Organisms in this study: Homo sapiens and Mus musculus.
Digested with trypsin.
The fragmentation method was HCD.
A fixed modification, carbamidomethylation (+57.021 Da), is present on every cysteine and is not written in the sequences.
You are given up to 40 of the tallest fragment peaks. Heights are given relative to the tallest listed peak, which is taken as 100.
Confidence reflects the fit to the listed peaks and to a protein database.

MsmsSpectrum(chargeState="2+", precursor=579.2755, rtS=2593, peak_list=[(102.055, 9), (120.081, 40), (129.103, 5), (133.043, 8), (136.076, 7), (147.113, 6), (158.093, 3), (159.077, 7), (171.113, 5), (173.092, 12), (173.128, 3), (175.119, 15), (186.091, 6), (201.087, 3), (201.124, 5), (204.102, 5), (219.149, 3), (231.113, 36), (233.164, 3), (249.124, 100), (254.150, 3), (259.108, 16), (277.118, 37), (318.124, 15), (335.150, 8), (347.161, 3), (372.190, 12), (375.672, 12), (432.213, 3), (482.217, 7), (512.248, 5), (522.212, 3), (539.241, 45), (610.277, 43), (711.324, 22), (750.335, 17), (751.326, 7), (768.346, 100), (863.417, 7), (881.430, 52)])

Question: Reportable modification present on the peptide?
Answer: No.

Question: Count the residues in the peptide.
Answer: 10 residues long.

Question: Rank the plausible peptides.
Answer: EFLGTAGFCR - almost certain

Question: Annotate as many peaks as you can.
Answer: 768.346 [y7+] | 249.124 [a2+] | 881.430 [y8+] | 539.241 [y4+] | 610.277 [y5+] | 120.081 [imm F] | 277.118 [b2+] | 711.324 [y6+] | 750.335 [y7-H2O+] | 259.108 [b2-H2O+] | 175.119 [y1+] | 318.124 [y2-NH3+] | 372.190 [b3-H2O+] | 173.092 [TA internal] | 375.672 [y7-H2O++] | 102.055 [a1+] | 335.150 [y2+] | 133.043 [imm C(cam)] | 751.326 [y7-NH3+] | 159.077 [GT internal] | 863.417 [y8-H2O+] | 482.217 [y3+] | 171.113 [LG internal] | 522.212 [y4-NH3+] | 347.161 [y6-H2O++] | 432.213 [y8-H2O++] | 158.093 [y1-NH3+]

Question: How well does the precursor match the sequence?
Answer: The calculated value is m/z 579.2740, and the resulting error is +2.5 ppm.

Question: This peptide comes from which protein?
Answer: Gag-Pol polyprotein (gag-pro-pol, G4V4Z1, Mus musculus), residues 959 to 968 (other genes whose proteins hold it: 8).